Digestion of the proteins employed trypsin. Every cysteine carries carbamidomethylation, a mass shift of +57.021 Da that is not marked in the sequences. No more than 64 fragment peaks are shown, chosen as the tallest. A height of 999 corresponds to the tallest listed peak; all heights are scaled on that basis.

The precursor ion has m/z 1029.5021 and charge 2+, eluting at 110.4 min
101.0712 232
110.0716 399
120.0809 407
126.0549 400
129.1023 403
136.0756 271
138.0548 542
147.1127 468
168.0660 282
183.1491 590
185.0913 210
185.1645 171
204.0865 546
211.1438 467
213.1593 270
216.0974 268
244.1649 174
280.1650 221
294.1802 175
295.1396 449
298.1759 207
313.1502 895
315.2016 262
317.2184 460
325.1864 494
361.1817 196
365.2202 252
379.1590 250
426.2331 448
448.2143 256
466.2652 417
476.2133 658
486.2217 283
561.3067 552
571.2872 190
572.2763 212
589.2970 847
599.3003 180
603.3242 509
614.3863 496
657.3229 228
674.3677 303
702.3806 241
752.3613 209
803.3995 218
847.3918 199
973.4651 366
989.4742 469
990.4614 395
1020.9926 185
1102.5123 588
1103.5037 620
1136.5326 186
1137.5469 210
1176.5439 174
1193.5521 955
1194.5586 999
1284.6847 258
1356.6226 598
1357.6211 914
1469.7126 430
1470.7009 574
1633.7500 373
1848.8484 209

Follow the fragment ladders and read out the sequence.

With a charge of 2+, the precursor at m/z 1029.5021 amounts to 2056.990 Da as a neutral molecule.

With water plus a proton (19.018) as the starting point, the y ladder from the C-terminus reads:
y1 147.1127: +128.0949 = K
y2 294.1802: +147.0675 = F
y3 365.2202: +71.0400 = A
y4 466.2652: +101.0450 = T
y5 603.3242: +137.0590 = H
y7 803.3995: +200.0753 = a gap that fits A + E (order open)
y 989.4742: +186.0747 = a gap that fits W, or A + D, or E + G (order open)
y 1136.5326: +147.0584 = F
y 1193.5521: +57.0195 = G
y 1356.6226: +163.0705 = Y
y 1469.7126: +113.0900 = L/I
From the final y ion to the full peptide (MH+): 588.28 = a gap (residues unknown)

b ions: N-terminus first, starting mass one proton (1.007):
b2 211.1438: +210.1365 = a gap that fits L/I + P (order open)
b3 298.1759: +87.0321 = S
b4 426.2331: +128.0572 = Q
b5 589.2970: +163.0639 = Y
b6 702.3806: +113.0836 = L/I

Together the steps give [210.1365]SQYLYGF[186.0747][200.0753]HTAFK, with each open stretch written as its mass. Each L may be isoleucine.

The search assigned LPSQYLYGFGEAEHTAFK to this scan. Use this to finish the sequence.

Gap 210.1365 -> LP (210.137)
Gap 186.0747 -> GE (186.064)
Gap 200.0753 -> AE (200.080)
Calculated mass 2056.989 Da; observed 2056.990 Da.

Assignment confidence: high
What each peak is: 147.1127 is y_1; 294.1802 is y_2; 365.2202 is y_3; 466.2652 is y_4; 603.3242 is y_5; 803.3995 is y_7; 989.4742 is y_9; 1136.5326 is y_10; 1193.5521 is y_11; 1356.6226 is y_12; 1469.7126 is y_13; 211.1438 is b_2; 298.1759 is b_3; 426.2331 is b_4; 589.2970 is b_5; 702.3806 is b_6; 847.3918 is b_15(2+); 129.1023 is y_1-18; 1176.5439 is y_11-17; 280.1650 is b_3-18; 571.2872 is b_5-18; 572.2763 is b_5-17; 183.1491 is a_2; 1020.9926 is precursor-17(2+); 295.1396 is int. PSQ-18; 313.1502 is int. PSQ; 379.1590 is int. SQY; 476.2133 is int. PSQY; 752.3613 is int. PSQYLY; 101.0712 is Imm-Q; 110.0716 is Imm-H; 120.0809 is Imm-F; 136.0756 is Imm-Y; 1194.5586 is y_11 isotope; 1357.6211 is y_12 isotope